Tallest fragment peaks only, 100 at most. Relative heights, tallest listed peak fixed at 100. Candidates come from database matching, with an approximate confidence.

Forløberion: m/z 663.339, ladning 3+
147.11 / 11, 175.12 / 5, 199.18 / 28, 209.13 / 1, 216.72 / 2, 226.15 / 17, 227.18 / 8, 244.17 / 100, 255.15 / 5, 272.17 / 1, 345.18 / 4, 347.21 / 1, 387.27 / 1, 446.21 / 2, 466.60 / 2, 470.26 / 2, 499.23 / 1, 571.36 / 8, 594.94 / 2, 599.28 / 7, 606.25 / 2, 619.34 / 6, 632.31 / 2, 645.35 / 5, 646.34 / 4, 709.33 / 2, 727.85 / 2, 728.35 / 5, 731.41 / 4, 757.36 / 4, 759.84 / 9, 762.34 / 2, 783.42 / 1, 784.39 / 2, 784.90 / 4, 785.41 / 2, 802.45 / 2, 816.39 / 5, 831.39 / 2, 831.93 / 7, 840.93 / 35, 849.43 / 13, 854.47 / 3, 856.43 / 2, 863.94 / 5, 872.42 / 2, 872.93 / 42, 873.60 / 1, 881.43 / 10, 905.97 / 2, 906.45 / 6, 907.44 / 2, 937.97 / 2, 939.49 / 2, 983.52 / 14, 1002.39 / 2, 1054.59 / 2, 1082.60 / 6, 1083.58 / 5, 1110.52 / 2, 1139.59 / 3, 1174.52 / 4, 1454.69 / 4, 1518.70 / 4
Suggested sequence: LLTSRPGEEVGGGM(ox)KTDPK [99%]
Modified residues: oxidation on M14 | Monoisotopic mass: 1987.0044 Da | Backbone bonds with an ion: 9 of 18 | Observed mass: 1986.995 Da
Fragment matches:
244.17 y2+
872.93 b17++
199.18 a2+
226.15 y2-H2O+
983.52 b9+
849.43 y8+
147.11 y1+
881.43 y17++
571.36 b5+
227.18 b2+
1082.60 b10+
906.45 y9+
863.94 b17-H2O++
1139.59 b11+
854.47 b8+
1054.59 a10+
937.97 y18++
905.97 y18-CH4SO++
709.33 y14++
785.41 y8-CH4SO+
872.42 y17-H2O++
831.39 y8-H2O+

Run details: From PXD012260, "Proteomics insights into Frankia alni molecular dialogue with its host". Sample source (organism): Frankia alni ACN14a. The sample: strain: ACN14a. Protein cleavage by trypsin. The measurements were made on Q Exactive.